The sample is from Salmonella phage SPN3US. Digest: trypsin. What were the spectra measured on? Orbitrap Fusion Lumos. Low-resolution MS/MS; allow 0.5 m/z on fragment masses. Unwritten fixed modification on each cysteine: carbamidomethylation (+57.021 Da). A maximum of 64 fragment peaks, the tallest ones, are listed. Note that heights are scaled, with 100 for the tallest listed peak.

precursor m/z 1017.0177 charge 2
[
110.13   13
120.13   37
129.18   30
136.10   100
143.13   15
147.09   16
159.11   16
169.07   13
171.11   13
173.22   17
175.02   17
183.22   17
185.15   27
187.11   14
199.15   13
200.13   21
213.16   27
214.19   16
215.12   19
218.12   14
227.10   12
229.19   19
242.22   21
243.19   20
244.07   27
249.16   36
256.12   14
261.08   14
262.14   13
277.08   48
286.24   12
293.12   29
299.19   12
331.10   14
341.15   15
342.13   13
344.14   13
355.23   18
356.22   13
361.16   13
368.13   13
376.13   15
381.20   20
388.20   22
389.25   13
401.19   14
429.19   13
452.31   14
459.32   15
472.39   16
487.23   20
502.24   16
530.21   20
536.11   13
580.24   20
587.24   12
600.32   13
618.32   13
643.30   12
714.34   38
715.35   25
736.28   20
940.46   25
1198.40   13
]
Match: YLVEGDASSASYFLAAGAIK (very high, 99%)
Elemental formula: C93H141N21O30 | Precursor error: +2.7 ppm | Bond coverage: 10 of 19 | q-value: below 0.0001 | Order taken from the database: Y1-L2, E4-G5, D6-S8, S9-F13, A18-I19
Explained peaks:
120.13,imm(F)
147.09,y1
242.22,y2-H2O
249.16,a2
277.08,b2
331.10,y3
376.13,b3
388.20,y4
459.32,y5
487.23,b4-H2O
530.21,y6
643.30,y7
736.28,y15++
1198.40,y12